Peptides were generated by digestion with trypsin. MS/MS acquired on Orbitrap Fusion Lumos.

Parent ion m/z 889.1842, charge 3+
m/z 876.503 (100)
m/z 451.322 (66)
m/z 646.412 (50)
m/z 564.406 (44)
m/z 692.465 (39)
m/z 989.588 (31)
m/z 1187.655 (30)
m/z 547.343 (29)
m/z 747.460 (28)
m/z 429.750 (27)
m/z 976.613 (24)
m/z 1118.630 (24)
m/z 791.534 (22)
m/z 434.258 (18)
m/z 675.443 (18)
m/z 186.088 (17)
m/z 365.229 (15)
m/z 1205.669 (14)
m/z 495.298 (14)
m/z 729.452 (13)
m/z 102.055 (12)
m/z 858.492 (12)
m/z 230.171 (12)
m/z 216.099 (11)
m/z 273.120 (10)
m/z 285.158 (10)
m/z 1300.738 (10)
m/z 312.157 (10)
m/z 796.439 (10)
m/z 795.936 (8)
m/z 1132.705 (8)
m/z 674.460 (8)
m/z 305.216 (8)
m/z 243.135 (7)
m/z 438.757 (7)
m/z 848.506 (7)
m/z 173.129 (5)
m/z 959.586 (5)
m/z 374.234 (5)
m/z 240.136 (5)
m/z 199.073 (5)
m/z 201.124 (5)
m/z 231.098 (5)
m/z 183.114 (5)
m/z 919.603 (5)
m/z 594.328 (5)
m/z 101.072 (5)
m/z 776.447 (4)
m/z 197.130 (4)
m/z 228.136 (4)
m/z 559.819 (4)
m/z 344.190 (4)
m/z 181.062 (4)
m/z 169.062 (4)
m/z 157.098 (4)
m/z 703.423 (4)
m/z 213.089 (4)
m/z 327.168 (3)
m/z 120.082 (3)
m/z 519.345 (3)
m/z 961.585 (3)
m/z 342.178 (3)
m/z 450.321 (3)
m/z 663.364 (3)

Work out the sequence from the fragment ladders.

The uncharged mass of the precursor at m/z 889.1842 (3+) is 2664.531 Da.

y series from the C-terminal end, starting value H2O + H+ (19.018):
y1 451.322: +432.304 = K(+304.21)
y2 564.406: +113.084 = L/I
y3 692.465: +128.059 = Q
y4 791.534: +99.069 = V
y6 976.613: +185.079 = possibly A + N, or G + Q
y ion 1132.705: +156.092 = possibly R, or G + V
Subtract the last y ion from the whole peptide (MH+): 1532.83 = an unread stretch

Reading from the N-terminal end, the b series starts at a proton (1.007):
b1 434.258: +433.251 = E with the terminal +304.21
b2 547.343: +113.085 = L/I
b3 646.412: +99.069 = V
b4 747.460: +101.048 = T
b5 876.503: +129.043 = E
b6 989.588: +113.085 = L/I
b7 1118.630: +129.042 = E
b8 1205.669: +87.039 = S

Joining the ladders at b 1205.669 and y 1132.705: 328.17 = an unread stretch

The steps fix (+304.21)-ELVTELES<gap 328.17><gap 156.092><gap 185.079>VQLK(+304.21), where a mass stands for residues that they leave open. I and L are not distinguished.

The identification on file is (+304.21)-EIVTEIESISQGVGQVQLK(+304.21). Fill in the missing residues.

328.17 Da is ISQ, whose residues add up to 328.175.
156.092 Da is GV, whose residues add up to 156.090.
185.079 Da is GQ, whose residues add up to 185.080.
Peptide mass: 2664.519 Da (calculated).

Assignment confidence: 0.99
Peaks accounted for: [(876.503, "b5"), (451.322, "y1"), (646.412, "b3"), (564.406, "y2"), (692.465, "y3"), (989.588, "b6"), (1187.655, "b8-H2O"), (547.343, "b2"), (747.460, "b4"), (976.613, "y6"), (1118.630, "b7"), (791.534, "y4"), (434.258, "b1"), (675.443, "y3-NH3"), (186.088, "internal QG"), (1205.669, "b8"), (729.452, "b4-H2O"), (102.055, "immonium E"), (858.492, "b5-H2O"), (216.099, "internal SQ"), (273.120, "internal SQG"), (285.158, "internal QGV"), (1300.738, "b9-H2O"), (1132.705, "y8"), (305.216, "tag ion"), (243.135, "internal EI"), (848.506, "a5"), (173.129, "internal VT-CO"), (959.586, "y6-NH3"), (201.124, "internal VT"), (231.098, "internal TE"), (183.114, "internal VT-H2O"), (101.072, "immonium Q"), (228.136, "internal QV"), (157.098, "internal GV"), (213.089, "internal TE-H2O"), (519.345, "a2"), (342.178, "internal QGVG")]